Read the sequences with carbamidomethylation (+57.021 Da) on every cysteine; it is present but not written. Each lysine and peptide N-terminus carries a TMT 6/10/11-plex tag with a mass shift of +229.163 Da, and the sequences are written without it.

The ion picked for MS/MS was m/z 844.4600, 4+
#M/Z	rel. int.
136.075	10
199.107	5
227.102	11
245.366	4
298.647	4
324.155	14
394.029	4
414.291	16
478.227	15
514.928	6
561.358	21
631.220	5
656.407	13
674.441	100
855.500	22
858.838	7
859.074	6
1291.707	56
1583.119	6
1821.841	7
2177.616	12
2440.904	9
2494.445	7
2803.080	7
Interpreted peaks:
ion	m/z
imm(Y)	136.075
PE-CO internal	199.107
PE internal	227.102
PPE internal	324.155
b2	414.291
PEPGP internal	478.227
b3	561.358
y6	656.407
b4	674.441
y9	855.500
y15	1291.707
Leading candidate: LAFLPPEATYSLVPEPEPGPGGAGAAPLGTLR
Match confidence: 60%
Measured neutral mass: 3373.811 Da

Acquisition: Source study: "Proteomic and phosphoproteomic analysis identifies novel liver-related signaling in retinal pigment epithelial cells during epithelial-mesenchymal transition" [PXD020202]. In terms of species, the sample is from Homo sapiens. Sample conditions: strain: hiPSC-derived retinal pigment epithelium (from IMR-90 fibroblast iPSCs); material: cells. The peptides come from proteins digested with trypsin. These spectra were measured on Q Exactive. These are deconvoluted peaks, so an ion of higher charge, the precursor included, can appear at its 1+ m/z.